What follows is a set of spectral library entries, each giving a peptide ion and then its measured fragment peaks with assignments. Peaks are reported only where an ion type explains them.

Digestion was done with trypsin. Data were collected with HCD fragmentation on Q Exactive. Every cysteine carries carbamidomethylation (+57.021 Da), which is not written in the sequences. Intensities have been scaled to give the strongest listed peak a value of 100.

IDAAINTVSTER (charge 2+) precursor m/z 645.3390
112.087 (4) immonium R-17
115.087 (5) int. AA-28
143.082 (7) int. AA
157.134 (9) int. AI-28
158.092 (7) y1-17
159.076 (4) int. DA-28
175.119 (45) y1
185.128 (5) int. AI
187.071 (12) int. DA
200.139 (4) int. IN-28
201.123 (36) a2
211.107 (5) b2-18
228.134 (5) int. IN
229.118 (84) b2
256.165 (5) int. AAI
258.108 (34) int. DAA
272.160 (5) a3
300.155 (73) b3
304.161 (4) y2
343.197 (16) a4
353.182 (5) b4-18
371.192 (43) b4
405.209 (6) y3
492.241 (27) y4
591.310 (20) y5
692.357 (26) y6
788.390 (10) y7-18
789.374 (12) y7-17
806.400 (100) y7
901.473 (4) y8-18
902.459 (6) y8-17
919.484 (53) y8
990.521 (24) y9
1044.534 (5) y10-17
1061.555 (25) y10
1176.585 (21) y11
Est. probability: 99%

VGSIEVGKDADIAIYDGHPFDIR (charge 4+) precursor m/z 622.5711
173.128 (14) int. SI-28
175.119 (13) y1
185.129 (4) int. IA
186.124 (8) int. GK
195.088 (7) int. GH
201.123 (14) int. SI
215.139 (5) int. IE-28
226.119 (8) b3-18
229.118 (4) int. EV
243.134 (6) int. IE
244.129 (11) b3
288.203 (100) y2
300.155 (4) int. ADI
302.098 (4) int. DAD
330.166 (4) int. SIE
339.203 (3) b4-18
360.156 (5) int. PFD
387.187 (7) int. GSIE
421.220 (4) y7^2
468.245 (4) b5-18
473.178 (5) int. YDGH
478.733 (4) y8^2
560.265 (10) y9^2
616.807 (5) y10^2
647.351 (49) y5
652.325 (6) y11^2
652.827 (6) y11^2 M+1
784.405 (16) y6
841.431 (13) y7
956.459 (12) y8
1071.535 (10) b11
1119.522 (19) y9
1232.606 (5) y10
1303.644 (6) y11
Est. probability: 99%